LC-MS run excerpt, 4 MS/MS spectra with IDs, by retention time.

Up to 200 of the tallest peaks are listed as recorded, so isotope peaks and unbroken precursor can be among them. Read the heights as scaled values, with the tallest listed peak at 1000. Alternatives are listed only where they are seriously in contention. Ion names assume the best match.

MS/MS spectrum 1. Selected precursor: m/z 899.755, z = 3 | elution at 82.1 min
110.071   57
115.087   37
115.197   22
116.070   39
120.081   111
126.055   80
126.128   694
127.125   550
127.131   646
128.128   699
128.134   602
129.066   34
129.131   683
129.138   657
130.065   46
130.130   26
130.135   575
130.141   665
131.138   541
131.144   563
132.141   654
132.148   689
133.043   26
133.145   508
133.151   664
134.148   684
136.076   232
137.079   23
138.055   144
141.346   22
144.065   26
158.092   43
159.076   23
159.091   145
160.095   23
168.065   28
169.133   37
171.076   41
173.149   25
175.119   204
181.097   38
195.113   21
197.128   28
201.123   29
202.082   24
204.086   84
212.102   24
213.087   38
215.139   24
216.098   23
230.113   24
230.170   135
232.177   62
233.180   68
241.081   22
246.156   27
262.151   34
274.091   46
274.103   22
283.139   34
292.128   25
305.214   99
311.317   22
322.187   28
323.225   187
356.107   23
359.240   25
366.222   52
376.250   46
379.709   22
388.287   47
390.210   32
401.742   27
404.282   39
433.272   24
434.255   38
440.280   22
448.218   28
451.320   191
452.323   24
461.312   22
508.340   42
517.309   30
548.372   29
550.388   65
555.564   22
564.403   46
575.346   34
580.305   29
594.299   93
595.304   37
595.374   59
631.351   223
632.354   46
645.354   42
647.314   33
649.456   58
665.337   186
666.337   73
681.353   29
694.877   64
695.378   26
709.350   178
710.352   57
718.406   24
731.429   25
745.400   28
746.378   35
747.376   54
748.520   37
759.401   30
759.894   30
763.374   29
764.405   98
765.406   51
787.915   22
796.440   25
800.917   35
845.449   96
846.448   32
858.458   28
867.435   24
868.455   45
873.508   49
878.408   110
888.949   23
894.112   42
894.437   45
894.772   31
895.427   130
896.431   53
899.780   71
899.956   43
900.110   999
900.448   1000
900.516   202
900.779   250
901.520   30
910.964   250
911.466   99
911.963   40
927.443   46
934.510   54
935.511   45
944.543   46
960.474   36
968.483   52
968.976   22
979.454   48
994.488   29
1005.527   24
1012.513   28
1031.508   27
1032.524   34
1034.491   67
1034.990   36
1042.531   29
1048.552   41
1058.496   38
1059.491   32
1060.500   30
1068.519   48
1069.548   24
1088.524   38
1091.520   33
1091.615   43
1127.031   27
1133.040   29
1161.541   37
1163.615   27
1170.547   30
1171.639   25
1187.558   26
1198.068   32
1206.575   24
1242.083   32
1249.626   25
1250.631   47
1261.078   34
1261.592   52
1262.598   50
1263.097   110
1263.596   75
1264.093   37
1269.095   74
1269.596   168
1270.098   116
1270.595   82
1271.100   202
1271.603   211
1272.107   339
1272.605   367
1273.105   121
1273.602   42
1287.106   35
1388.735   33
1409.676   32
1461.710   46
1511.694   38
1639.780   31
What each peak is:
y1 175.12
y2 262.15
y3 390.21
y5 594.30
y6 665.34
y7 764.41
y9 934.51
y10 1048.55
y12 1249.63
b1 376.25
b2 433.27
b3 580.31
b4 709.35
b5 895.43
b6 1058.50
y1-NH3 158.09
y7-NH3 747.38
b4-CH4SO 645.35
b6-CH4SO 994.49
b8-H2O 1269.60
a4 681.35
a5 867.44
Imm-F 120.08
Imm-C(cam) 133.04
Imm-Y 136.08
Imm-W 159.09
intact tag 305.21
reporter ion 126.13
reporter ion 127.13
reporter ion 127.13
reporter ion 128.13
reporter ion 128.13
reporter ion 129.13
reporter ion 129.14
reporter ion 130.13
reporter ion 130.14
reporter ion 130.14
reporter ion 131.14
reporter ion 131.14
reporter ion 132.14
reporter ion 132.15
reporter ion 133.15
reporter ion 133.15
reporter ion 134.15
Imm-Y isotope 137.08
Imm-W isotope 160.10
y5 isotope 595.30
y6 isotope 666.34
b4 isotope 710.35
y7 isotope 765.41
b5 isotope 896.43
y9 isotope 935.51
b6 isotope 1059.49
b6 2nd isotope 1060.50
y12 isotope 1250.63
b8-H2O isotope 1270.60
Shortlist:
1) (tmtpro)-AGM(ox)EWYQTC(cam)SNNGLVAGFQSR as its M+1 isotope, 95%
Chemical formula: C109[13C]7H175N31[15N]2O37S2
Explained intensity: 57%
Bond coverage: 15 of 20
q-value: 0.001

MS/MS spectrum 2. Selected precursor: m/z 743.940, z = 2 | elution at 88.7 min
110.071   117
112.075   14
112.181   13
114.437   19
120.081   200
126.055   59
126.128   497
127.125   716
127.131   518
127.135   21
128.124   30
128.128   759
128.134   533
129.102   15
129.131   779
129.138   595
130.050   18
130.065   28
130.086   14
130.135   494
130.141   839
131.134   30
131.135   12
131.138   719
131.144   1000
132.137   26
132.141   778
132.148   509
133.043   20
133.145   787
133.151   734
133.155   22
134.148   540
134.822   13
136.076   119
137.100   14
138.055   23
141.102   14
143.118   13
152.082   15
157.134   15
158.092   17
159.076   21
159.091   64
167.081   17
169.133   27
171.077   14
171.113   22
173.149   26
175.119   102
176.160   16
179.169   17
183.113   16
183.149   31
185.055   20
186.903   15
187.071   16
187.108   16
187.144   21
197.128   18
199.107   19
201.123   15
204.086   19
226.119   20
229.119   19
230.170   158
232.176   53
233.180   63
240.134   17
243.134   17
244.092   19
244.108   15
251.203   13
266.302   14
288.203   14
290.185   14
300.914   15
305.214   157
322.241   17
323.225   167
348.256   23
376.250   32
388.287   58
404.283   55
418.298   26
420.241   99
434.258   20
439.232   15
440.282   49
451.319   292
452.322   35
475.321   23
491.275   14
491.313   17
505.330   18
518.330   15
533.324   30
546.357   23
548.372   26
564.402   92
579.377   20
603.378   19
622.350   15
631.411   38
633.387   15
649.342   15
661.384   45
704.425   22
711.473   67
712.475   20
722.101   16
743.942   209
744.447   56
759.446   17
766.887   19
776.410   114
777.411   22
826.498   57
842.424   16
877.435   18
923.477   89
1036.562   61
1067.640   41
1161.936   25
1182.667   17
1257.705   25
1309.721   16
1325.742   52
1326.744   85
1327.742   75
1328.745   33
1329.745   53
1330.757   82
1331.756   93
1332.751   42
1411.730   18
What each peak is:
y1 451.32
y2 564.40
y3 711.47
y4 826.50
y6 1067.64
b1 420.24
b2 533.32
b3 661.38
b4 776.41
b5 923.48
b6 1036.56
a2 505.33
a3 633.39
precursor(2+) 743.94
Imm-F 120.08
intact tag 305.21
reporter ion 126.13
reporter ion 127.13
reporter ion 127.13
reporter ion 127.14
reporter ion 128.12
reporter ion 128.13
reporter ion 128.13
reporter ion 129.13
reporter ion 129.14
reporter ion 130.14
reporter ion 130.14
reporter ion 131.13
reporter ion 131.14
reporter ion 131.14
reporter ion 131.14
reporter ion 132.14
reporter ion 132.14
reporter ion 132.15
reporter ion 133.15
reporter ion 133.15
reporter ion 133.16
reporter ion 134.15
y1 isotope 452.32
y3 isotope 712.48
precursor(2+) isotope 744.45
b4 isotope 777.41
Shortlist:
1) (tmtpro)-DLQN(deam)FLK(tmtpro), 99%
Chemical formula: C56[13C]14H113N11[15N]4O19
Explained intensity: 81%
Bond coverage: 6 of 6
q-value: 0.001

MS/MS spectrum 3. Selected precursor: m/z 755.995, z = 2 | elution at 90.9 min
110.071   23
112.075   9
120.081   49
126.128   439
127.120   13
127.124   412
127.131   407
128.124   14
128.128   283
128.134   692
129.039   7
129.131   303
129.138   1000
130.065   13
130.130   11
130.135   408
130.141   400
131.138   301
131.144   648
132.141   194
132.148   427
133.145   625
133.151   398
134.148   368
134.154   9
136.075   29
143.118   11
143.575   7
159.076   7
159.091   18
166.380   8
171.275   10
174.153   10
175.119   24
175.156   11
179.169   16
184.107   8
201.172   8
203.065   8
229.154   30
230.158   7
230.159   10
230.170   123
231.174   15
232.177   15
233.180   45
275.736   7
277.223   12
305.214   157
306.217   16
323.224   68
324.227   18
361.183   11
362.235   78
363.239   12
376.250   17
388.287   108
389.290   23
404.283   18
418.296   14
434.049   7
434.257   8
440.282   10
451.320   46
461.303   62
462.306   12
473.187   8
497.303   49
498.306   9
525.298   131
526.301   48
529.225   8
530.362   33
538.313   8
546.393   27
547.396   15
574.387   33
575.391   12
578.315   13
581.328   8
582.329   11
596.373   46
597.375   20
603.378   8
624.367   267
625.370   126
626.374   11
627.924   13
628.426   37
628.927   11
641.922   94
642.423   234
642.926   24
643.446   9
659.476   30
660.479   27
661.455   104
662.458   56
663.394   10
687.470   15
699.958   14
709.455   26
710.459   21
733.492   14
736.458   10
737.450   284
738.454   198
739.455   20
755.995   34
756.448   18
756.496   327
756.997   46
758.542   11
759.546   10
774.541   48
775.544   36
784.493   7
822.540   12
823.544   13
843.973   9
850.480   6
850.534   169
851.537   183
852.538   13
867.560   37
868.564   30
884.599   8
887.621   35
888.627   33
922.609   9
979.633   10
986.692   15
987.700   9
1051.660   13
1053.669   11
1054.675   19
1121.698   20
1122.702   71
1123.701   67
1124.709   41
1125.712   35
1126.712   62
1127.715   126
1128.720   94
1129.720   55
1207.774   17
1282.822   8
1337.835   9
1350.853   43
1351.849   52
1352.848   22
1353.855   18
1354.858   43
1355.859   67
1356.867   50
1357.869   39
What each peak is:
y2 229.15
y3 661.46
y4 774.54
y5 887.62
y6 986.69
b1 362.24
b2 525.30
b3 624.37
b4 737.45
b5 850.53
b6(2+) 641.92
y3-H2O 643.45
a2 497.30
a3 596.37
a4 709.46
a5 822.54
precursor(2+) 756.00
int(IIK(tmtpro)) 659.48
int(VIIK(tmtpro)) 758.54
Imm-Y 136.08
intact tag 305.21
reporter ion 126.13
reporter ion 127.12
reporter ion 127.12
reporter ion 127.13
reporter ion 128.12
reporter ion 128.13
reporter ion 128.13
reporter ion 129.13
reporter ion 129.14
reporter ion 130.13
reporter ion 130.14
reporter ion 130.14
reporter ion 131.14
reporter ion 131.14
reporter ion 132.14
reporter ion 132.15
reporter ion 133.15
reporter ion 133.15
reporter ion 134.15
reporter ion 134.15
y2 isotope 230.16
y2 isotope 230.16
intact tag isotope 306.22
b1 isotope 363.24
a2 isotope 498.31
b2 isotope 526.30
a3 isotope 597.38
b3 isotope 625.37
b3 2nd isotope 626.37
y3 isotope 662.46
a4 isotope 710.46
b4 isotope 738.45
b4 2nd isotope 739.46
int(VIIK(tmtpro)) isotope 759.55
y4 isotope 775.54
b5 isotope 851.54
b5 2nd isotope 852.54
y5 isotope 888.63
y6 isotope 987.70
Shortlist:
1) (tmtpro)-GYVIIK(tmtpro)PL, 99%
Chemical formula: C61[13C]14H125N11[15N]4O16
Explained intensity: 77%
Bond coverage: 6 of 7
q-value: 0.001

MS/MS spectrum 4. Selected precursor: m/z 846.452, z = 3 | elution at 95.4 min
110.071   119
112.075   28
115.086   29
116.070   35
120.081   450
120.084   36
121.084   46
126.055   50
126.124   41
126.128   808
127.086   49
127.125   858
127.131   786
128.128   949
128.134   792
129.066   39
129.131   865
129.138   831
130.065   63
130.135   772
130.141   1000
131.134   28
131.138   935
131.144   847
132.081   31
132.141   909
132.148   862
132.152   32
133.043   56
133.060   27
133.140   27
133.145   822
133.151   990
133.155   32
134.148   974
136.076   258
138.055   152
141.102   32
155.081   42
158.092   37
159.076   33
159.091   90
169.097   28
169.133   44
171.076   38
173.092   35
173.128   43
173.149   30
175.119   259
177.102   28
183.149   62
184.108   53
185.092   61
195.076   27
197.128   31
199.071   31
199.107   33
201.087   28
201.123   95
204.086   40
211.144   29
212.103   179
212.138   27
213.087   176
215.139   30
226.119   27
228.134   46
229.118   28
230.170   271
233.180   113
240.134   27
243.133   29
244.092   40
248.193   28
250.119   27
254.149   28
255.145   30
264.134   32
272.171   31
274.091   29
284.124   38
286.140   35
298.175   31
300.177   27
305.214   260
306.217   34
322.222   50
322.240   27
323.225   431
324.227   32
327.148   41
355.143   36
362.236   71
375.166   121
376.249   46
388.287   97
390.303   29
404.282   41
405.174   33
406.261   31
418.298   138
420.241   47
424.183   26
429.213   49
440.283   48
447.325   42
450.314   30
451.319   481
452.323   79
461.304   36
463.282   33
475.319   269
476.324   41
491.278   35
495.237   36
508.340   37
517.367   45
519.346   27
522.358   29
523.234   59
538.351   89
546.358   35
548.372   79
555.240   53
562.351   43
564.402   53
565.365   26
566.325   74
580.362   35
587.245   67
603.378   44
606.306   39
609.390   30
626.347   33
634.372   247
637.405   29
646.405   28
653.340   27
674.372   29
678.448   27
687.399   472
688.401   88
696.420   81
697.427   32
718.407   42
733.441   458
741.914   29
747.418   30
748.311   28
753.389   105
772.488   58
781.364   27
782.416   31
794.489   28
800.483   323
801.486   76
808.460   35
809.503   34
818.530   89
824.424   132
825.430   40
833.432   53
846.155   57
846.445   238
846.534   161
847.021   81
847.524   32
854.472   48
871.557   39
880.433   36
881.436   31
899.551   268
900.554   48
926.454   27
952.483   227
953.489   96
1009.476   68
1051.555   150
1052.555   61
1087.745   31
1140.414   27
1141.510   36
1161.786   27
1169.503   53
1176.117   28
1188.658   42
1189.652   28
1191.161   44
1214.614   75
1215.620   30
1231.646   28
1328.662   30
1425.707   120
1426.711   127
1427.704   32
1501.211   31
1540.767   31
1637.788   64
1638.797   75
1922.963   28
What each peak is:
y1 175.12
y6 753.39
y7 824.42
y8 952.48
y9 1051.56
y10 1214.61
y11 1328.66
y12 1425.71
y14 1637.79
b1 362.24
b2 475.32
b4 687.40
b5 800.48
b6 899.55
y1-NH3 158.09
a2 447.33
a5 772.49
a6 871.56
int(PNY) 375.17
int(PDPN) 424.18
int(PDPNY) 587.25
Imm-Y 136.08
intact tag 305.21
reporter ion 126.12
reporter ion 126.13
reporter ion 127.13
reporter ion 127.13
reporter ion 128.13
reporter ion 128.13
reporter ion 129.13
reporter ion 129.14
reporter ion 130.14
reporter ion 130.14
reporter ion 131.13
reporter ion 131.14
reporter ion 131.14
reporter ion 132.14
reporter ion 132.15
reporter ion 132.15
reporter ion 133.14
reporter ion 133.15
reporter ion 133.15
reporter ion 133.16
reporter ion 134.15
intact tag isotope 306.22
b2 isotope 476.32
b4 isotope 688.40
b5 isotope 801.49
y7 isotope 825.43
b6 isotope 900.55
y8 isotope 953.49
y9 isotope 1052.56
y10 isotope 1215.62
y12 isotope 1426.71
y12 2nd isotope 1427.70
y14 isotope 1638.80
Shortlist:
1) (tmtpro)-GLPDLVPDPNYVQASTYVQR as its M+1 isotope, 99%
Chemical formula: C108[13C]7H179N27[15N]2O35
Explained intensity: 68%
Bond coverage: 13 of 19
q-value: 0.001

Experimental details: Sample origin: Homo sapiens. Digest: trypsin. Instrument: Orbitrap Exploris 480; fragmentation: HCD.